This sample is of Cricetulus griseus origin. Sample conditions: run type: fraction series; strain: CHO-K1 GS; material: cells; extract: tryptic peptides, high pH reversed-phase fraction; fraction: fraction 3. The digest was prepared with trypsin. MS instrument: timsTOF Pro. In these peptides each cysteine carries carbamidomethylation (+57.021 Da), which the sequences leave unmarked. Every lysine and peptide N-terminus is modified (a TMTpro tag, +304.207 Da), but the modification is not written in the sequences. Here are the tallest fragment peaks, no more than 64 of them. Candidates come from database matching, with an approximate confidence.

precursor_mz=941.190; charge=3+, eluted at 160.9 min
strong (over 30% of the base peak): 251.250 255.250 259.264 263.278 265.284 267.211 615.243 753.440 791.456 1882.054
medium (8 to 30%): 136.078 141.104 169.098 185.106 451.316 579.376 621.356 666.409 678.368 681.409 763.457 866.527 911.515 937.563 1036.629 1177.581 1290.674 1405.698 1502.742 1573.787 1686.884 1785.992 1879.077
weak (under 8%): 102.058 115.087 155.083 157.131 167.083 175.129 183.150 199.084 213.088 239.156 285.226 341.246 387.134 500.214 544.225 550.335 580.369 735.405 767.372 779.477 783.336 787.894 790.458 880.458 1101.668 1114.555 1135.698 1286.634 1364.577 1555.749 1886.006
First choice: SSAAGLPCEIDPALVVALSSQK (prob. 99%)
Mods: only the fixed ones | Theoretical neutral mass: 2820.5552 Da | Bond coverage: 16 of 21 | Neutral mass: 2820.548 Da
Explained peaks: internal PCE 387.134; y1 451.316; internal LPCE 500.214; y2 579.376; internal PCEID 615.243; b4 621.356; y3 666.409; b5 678.368; y4 753.440; a6 763.457; b6 791.456; y5 866.527; y6 937.563; y7 1036.629; y8 1135.698; b9 1177.581; b10 1290.674; b11 1405.698; b12 1502.742; b13 1573.787; b14 1686.884